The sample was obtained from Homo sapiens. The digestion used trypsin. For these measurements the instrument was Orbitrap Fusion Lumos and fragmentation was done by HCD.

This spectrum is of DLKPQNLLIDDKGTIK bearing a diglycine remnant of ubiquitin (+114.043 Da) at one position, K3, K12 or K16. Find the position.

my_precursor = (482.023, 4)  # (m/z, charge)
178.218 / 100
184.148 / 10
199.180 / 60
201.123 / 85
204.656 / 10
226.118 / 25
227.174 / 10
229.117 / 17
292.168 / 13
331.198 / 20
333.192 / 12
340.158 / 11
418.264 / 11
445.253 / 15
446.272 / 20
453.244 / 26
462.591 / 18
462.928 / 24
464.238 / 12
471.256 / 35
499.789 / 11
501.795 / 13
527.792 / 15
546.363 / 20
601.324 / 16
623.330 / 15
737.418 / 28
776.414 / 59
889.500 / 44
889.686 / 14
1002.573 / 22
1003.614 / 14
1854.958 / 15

K3 is the modified position, so the peptide reads DLK(gg)PQNLLIDDKGTIK. b3 at 471.256, y8 at 889.500 and y9 at 1002.573 can be explained by K3 but not by K12. Judged by b3 at 471.256, y8 at 889.500 and y9 at 1002.573, the fit is to K3 and not to K16.

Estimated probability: 0.99
Peak labels:
201.12: a2
199.18: internal LL-CO
776.41: y7
889.50: y8
471.26: b3
453.24: b3-H2O
226.12: internal PQ
1002.57: y9
331.20: y6²⁺
546.36: y5
229.12: b2
445.25: y8²⁺
501.80: y9²⁺
418.26: y4
227.17: internal LL